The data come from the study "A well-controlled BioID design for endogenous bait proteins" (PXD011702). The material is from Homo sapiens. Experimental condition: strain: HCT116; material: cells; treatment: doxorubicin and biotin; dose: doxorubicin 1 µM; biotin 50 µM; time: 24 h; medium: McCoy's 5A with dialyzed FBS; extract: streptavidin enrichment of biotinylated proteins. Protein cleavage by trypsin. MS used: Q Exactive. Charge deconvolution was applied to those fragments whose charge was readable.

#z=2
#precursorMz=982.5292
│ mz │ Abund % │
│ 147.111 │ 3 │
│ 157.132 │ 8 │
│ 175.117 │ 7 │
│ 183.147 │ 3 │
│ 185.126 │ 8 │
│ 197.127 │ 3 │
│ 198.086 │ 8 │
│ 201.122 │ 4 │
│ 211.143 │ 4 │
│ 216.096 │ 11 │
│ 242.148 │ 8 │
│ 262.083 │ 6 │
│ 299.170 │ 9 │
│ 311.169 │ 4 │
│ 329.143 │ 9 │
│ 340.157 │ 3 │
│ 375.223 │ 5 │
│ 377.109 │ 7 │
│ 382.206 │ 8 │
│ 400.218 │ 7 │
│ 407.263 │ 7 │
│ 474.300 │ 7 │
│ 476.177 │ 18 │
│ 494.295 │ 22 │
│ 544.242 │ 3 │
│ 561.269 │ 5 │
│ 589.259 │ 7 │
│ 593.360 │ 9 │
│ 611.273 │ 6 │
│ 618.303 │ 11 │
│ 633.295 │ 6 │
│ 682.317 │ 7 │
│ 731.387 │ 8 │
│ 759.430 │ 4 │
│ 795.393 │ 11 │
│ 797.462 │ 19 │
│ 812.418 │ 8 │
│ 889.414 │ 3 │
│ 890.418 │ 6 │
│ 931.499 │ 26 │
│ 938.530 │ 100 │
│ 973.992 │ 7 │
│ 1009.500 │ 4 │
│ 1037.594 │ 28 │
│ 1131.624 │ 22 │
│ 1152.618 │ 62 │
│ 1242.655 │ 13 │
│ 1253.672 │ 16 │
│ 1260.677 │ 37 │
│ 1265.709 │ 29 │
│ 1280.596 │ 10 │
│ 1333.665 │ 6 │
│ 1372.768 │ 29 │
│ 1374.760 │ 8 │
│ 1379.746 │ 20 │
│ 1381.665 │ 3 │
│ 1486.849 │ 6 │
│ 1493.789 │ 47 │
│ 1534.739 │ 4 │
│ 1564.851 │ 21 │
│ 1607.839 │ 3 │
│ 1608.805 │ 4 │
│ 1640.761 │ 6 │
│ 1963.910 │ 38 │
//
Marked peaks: y1 +K (147.111), y3 +FL (407.263), y4 +S (494.295), y5 +V (593.360), y8 +PTF (938.530), y9 +V (1037.594), y10 +D (1152.618), y11 +L (1265.709), y12 +N (1379.746), y13 +N (1493.789), y14 +A (1564.851), b2 +AL (185.126), b3 +N (299.170), b4 +T (400.218), b8 (812.418), b4-H2O (382.206), b7-NH3 (682.317), b8-NH3 (795.393), b10-NH3 (1009.500), a2 (157.132), precursor-NH3^2 (973.992), internal-VP (197.127), internal-NT-H2O (198.086), internal-NT (216.096)
Ranking: {"ALNTANNLDVPTFVSFLK": "99%"}
PTMs: none; Chemical formula: C90H142N22O27; Monoisotopic mass: 1963.0415 Da; Mass error: +1.2 ppm; Backbone bonds with an ion: 13 of 17; Source protein: GRB10-interacting GYF protein 2 (GIGYF2, Q6Y7W6); Residues: 1145-1162; Protein's organism: Homo sapiens; Observed mass: 1963.044 Da; Order taken from the database: A1-L2, P11-F13, F16-L17